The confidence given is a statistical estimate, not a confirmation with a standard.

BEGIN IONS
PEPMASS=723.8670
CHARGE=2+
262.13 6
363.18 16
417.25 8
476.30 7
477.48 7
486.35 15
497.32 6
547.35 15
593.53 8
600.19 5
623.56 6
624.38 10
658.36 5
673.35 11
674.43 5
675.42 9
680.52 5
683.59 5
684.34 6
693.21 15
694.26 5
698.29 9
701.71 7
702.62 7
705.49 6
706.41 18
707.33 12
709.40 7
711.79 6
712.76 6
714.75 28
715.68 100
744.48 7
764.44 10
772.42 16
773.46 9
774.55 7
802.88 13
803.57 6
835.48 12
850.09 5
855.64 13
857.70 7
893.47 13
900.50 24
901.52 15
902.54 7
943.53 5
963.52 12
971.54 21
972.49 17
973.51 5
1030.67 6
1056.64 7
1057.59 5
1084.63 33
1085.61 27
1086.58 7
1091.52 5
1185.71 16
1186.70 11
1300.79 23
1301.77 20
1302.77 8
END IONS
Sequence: RMEQQVQALTDK
Estimated probability: 99%
Molecular formula: C59H103N19O21S
Backbone bonds with an ion: 8 of 11
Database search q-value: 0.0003
Species: Chlamydomonas reinhardtii
Observed mass: 1445.719 Da
Assigned peaks: 262.13 is y2; 363.18 is y3; 476.30 is y4; 547.35 is y5; 675.42 is y6; 1030.67 is y9; 417.25 is b3; 673.35 is b5; 772.42 is b6; 900.50 is b7; 971.54 is b8; 486.35 is b8^2; 1084.63 is b9; 1185.71 is b10; 1300.79 is b11; 658.36 is y6-17; 744.48 is a6; 943.53 is a8; 1056.64 is a9; 714.75 is precursor-18^2; 674.43 is b5 isotope; 773.46 is b6 isotope; 901.52 is b7 isotope; 1085.61 is b9 isotope; 1186.70 is b10 isotope; 1301.77 is b11 isotope

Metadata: Sample: Chlamydomonas reinhardtii. Co-fractionation mass spectrometry (CF-MS) of Chlamydomonas reinhardtii native protein extracts, used to find conserved plant protein complexes. Whole-organism extract of strain UTEX 90 was separated by size exclusion and by ion exchange chromatography. An attempted nuclear extract of the cell-wall-less strain UTEX 2337 was separated by size exclusion. Each fraction was analysed by LC-MS/MS. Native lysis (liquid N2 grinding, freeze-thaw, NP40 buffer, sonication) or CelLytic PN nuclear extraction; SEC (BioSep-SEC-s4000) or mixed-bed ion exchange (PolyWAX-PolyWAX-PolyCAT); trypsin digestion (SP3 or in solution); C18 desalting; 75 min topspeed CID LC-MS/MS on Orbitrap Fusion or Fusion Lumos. Sample details: run type: fraction series; strain: UTEX 2337 (cell wall-less); material: whole cells; extract: nuclear extract (CelLytic PN kit); method: size exclusion fractionation (BioSep-SEC-s4000), Orbitrap Fusion; fraction: 34. The enzyme used for digestion was trypsin. Fragment m/z values are accurate only to about 0.5.